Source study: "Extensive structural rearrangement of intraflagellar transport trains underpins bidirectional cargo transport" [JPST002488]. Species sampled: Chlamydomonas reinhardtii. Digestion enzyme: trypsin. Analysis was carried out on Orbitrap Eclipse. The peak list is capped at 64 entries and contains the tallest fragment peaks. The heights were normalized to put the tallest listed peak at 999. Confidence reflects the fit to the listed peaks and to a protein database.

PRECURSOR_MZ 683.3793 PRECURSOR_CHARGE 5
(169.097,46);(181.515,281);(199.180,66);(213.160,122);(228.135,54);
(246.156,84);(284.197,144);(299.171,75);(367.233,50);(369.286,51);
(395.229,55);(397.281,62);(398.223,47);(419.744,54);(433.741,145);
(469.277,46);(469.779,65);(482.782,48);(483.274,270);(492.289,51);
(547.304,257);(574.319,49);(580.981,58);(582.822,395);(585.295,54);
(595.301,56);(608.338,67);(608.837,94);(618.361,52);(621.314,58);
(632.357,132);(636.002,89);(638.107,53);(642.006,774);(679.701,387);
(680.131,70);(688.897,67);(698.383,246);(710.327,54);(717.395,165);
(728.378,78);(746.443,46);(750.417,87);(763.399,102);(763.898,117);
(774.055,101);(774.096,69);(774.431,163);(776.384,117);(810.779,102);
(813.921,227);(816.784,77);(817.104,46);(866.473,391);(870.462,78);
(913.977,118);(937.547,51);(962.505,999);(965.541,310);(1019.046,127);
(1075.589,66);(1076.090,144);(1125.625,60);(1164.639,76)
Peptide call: LLRDEAPAVQAVLLPSLTATLAHWSIRDEAR
Certainty: 99%
Alternative assignments: n/a
Modified residues: none
Elemental formula: C152H250N44O45
Matched intensity: 78%
Bond coverage: 15 of 30
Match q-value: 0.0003
Taxon: Chlamydomonas reinhardtii
Neutral mass: 3411.860 Da
Explained peaks: [(169.097, "internal-AP"), (199.180, "a2+"), (213.160, "internal-VL"), (228.135, "internal-VQ"), (246.156, "y2+"), (284.197, "internal-AVL"), (299.171, "internal-AVQ"), (397.281, "internal-AVLL"), (398.223, "b7++"), (433.741, "b8++"), (483.274, "b9++"), (547.304, "b10++"), (582.822, "b11++"), (585.295, "y9++"), (632.357, "b12++"), (642.006, "y17+++"), (679.701, "y18+++"), (688.897, "b13++"), (698.383, "b6+"), (717.395, "y19+++"), (750.417, "y20+++"), (763.399, "y13++"), (763.898, "y13++ isotope"), (774.096, "y21+++"), (774.431, "y21+++ isotope"), (813.921, "y14++"), (816.784, "y22+++"), (866.473, "b8+"), (870.462, "y15++"), (913.977, "y16++"), (937.547, "a9+"), (962.505, "y17++"), (965.541, "b9+"), (1019.046, "y18++"), (1075.589, "y19++"), (1076.090, "y19++ isotope"), (1164.639, "b11+")]